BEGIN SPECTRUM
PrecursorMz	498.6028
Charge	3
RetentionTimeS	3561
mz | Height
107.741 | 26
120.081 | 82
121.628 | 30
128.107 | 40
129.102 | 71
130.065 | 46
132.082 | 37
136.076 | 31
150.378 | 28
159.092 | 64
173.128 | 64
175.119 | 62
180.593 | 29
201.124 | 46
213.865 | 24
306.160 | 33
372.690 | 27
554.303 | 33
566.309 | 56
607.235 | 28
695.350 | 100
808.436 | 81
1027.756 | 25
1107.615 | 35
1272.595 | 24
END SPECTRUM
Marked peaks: 175.119 [y1 +R]; 306.160 [y2 +M]; 566.309 [y4 +FL]; 695.350 [y5 +E]; 808.436 [y6 +I]; 1107.615 [y9 +GNK]; 554.303 [y9++]; 201.124 [b2 +VT]; 173.128 [a2]; 120.081 [Imm-F]; 159.092 [Imm-W]
Assignment: VTWGNKIEFLMR
Estimated probability: 99%
PTMs: none
Formula: C69H108N18O17S
Theoretical neutral mass: 1492.7861 Da
Precursor mass error: +0.3 ppm
Backbone bonds with an ion: 7 of 11
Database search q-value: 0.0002

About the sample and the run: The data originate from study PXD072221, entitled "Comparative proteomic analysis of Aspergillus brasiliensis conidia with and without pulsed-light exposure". Sample source (organism): Aspergillus brasiliensis CBS 101740. Experimental condition: strain: CBS 101740; material: conidia; treatment: pulsed light; dose: 1.24 J/cm2. The peptides result from digestion with trypsin. Instrument used: Q Exactive HF.